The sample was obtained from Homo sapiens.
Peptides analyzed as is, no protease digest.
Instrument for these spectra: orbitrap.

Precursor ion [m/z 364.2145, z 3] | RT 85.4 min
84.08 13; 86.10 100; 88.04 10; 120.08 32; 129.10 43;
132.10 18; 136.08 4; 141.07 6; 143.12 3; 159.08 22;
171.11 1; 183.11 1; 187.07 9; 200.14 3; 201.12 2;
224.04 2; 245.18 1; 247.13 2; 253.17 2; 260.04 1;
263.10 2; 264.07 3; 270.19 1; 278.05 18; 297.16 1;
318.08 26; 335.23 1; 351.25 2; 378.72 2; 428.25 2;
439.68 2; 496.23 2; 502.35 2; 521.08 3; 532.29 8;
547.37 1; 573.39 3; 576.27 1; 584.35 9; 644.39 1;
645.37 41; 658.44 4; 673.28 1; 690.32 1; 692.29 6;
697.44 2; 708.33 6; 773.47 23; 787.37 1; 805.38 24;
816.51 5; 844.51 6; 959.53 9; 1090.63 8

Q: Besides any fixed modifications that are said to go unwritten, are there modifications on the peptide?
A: Negative.

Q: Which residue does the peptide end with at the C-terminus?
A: Leucine or isoleucine, symbol L/I.

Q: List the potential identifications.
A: DAKIRIFDL
Probability correct: 0.99

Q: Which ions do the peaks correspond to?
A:
mz,ion
84.08,K-NH3 immonium
86.10,L/I immonium
88.04,a1
120.08,F immonium
132.10,y1
159.08,a2
187.07,b2
200.14,internal AK
247.13,y2
263.10,internal FD
270.19,internal IR
297.16,b3-H2O
428.25,b4
532.29,internal RIFD
584.35,b5
645.37,y5-H2O
697.44,b6
816.51,a7
844.51,b7
959.53,b8
1090.63,p

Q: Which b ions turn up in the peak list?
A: b2, b4, b5, b6, b7 and b8.

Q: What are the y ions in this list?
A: y1 and y2.